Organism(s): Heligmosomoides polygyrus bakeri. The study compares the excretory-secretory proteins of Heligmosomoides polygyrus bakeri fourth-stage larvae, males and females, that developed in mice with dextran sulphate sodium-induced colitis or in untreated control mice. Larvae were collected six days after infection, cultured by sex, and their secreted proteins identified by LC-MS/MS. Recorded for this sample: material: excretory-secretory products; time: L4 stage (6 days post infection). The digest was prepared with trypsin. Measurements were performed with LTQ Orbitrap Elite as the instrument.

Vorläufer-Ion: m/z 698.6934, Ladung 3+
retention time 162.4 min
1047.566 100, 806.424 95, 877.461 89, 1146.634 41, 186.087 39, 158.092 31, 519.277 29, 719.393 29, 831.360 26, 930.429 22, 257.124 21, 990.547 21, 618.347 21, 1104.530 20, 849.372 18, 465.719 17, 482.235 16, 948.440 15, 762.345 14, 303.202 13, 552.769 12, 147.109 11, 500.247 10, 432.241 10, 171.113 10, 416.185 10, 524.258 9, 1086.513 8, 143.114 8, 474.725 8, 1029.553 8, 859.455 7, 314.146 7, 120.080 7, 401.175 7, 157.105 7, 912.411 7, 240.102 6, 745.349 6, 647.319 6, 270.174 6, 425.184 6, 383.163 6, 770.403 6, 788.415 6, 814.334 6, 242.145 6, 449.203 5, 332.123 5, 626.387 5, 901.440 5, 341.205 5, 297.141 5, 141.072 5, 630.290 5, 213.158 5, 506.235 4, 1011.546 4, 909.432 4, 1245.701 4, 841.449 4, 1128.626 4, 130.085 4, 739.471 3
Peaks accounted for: 303.202 y3 +GVK | 432.241 y4 +E | 519.277 y5 +S | 618.347 y6 +V | 719.393 y7 +T | 806.424 y8 +S | 877.461 y9 +A | 990.547 y10 +L | 1047.566 y11 +G | 1146.634 y12 +V | 1245.701 y13 +V | 186.087 b2 +NA | 257.124 b3 +A | 314.146 b4 +G | 401.175 b5 +S | 500.247 b6 +V | 647.319 b7 +F | 762.345 b8 +D | 849.372 b9 +S | 948.440 b10 +V | 1104.530 b12 +VG | 130.085 y1-NH3 | 788.415 y8-H2O | 859.455 y9-H2O | 1029.553 y11-H2O | 1128.626 y12-H2O | 383.163 b5-H2O | 482.235 b6-H2O | 630.290 b7-NH3 | 831.360 b9-H2O | 930.429 b10-H2O | 1086.513 b12-H2O | 158.092 a2 | 171.113 internal-GL | 449.203 internal-SVFD | 120.080 immonium F
Top candidate: NAAGSVFDSVVGLASTVSEGVK
Conf.: very high
Chemical formula: C90H148N24O33
Monoisotopic mass: 2093.0641 Da
Error: -2.7 ppm
Explained intensity: 81%
Backbone bonds with an ion: 18 of 21